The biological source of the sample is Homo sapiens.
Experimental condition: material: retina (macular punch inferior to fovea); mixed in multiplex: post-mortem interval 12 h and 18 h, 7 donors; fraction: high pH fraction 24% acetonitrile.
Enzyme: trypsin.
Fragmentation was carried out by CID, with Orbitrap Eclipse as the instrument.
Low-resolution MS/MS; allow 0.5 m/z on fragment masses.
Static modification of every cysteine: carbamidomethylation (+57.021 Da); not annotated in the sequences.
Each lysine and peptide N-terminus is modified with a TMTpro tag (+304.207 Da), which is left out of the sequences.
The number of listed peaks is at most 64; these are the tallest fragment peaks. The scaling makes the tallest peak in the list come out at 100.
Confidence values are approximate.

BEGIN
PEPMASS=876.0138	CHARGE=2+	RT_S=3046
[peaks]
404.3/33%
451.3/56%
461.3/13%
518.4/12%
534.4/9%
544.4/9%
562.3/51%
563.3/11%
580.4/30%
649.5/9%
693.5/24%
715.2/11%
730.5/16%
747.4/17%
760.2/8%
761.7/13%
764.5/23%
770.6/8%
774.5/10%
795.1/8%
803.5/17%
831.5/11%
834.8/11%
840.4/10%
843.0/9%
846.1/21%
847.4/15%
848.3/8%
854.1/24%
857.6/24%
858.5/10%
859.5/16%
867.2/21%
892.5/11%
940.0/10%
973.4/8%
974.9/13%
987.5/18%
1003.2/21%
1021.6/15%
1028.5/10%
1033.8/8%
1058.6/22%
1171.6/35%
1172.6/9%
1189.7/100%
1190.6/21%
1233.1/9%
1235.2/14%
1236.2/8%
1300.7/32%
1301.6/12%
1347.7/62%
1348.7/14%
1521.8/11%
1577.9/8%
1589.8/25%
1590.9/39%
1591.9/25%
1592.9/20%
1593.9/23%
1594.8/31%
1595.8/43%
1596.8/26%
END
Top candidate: VEIDPVTNQK
P(correct): 0.95
PTMs: only the fixed ones
Molecular formula: C65[13C]14H133N15[15N]4O24
Calculated monoisotopic mass: 1750.0122 Da
Error: +0.5 ppm
Share of listed intensity explained: 27%
Cleavages seen: 3 of 9
Protein match: Target of rapamycin complex 2 subunit MAPKAP1 (MAPKAP1, Q9BPZ7)
Protein positions: 409-418
Protein's organism: Homo sapiens
Residues whose order the peaks leave open: E2-T7, N8-Q9
Fragment ions: {"451.3": "y1", "693.5": "y3", "1347.7": "y9", "404.3": "b1", "1058.6": "b7", "1300.7": "b9", "562.3": "y2-NH3", "840.4": "b5-H2O", "867.2": "p-H2O++", "563.3": "y2-NH3 isotope", "1301.6": "b9 isotope", "1348.7": "y9 isotope"}